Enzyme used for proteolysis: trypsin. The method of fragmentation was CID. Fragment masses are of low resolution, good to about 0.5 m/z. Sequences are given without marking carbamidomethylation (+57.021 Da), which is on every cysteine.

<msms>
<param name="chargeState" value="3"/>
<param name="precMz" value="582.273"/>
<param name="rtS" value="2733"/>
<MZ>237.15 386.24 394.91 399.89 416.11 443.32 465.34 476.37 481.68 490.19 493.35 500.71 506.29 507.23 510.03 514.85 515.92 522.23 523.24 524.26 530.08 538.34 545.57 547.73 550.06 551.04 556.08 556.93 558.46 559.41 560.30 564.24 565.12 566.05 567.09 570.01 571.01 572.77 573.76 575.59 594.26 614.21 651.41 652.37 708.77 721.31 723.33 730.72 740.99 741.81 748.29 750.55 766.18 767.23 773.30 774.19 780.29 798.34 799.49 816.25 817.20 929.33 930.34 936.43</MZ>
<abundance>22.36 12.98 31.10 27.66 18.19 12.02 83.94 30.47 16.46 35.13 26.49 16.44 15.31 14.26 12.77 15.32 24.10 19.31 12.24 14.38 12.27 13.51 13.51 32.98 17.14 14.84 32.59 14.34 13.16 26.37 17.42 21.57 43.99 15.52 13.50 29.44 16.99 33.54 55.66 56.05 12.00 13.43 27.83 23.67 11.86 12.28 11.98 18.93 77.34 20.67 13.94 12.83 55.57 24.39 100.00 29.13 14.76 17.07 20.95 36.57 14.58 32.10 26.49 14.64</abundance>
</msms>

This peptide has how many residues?
Residue count: 14.

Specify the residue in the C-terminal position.
Lysine [K].

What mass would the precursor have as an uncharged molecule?
1743.797 Da, from (m/z − 1.00728) × 3.

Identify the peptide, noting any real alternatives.
TYVHESVYDEFVEK
Conf.: 0.99
Runners-up: none in contention

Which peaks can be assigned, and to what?
465.34 y7^2+, 490.19 b8^2+, 514.85 y8^2+, 522.23 y4, 547.73 b9^2+, 558.46 y9^2+, 651.41 y5, 740.99 y12^2+, 748.29 y6-H2O, 766.18 y6, 767.23 y6 isotope, 816.25 b7, 817.20 b7 isotope, 929.33 y7

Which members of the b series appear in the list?
b7, b8 and b9.

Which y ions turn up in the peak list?
y4, y5, y6, y7, y8, y9 and y12.

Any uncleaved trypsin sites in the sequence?
No missed cleavages.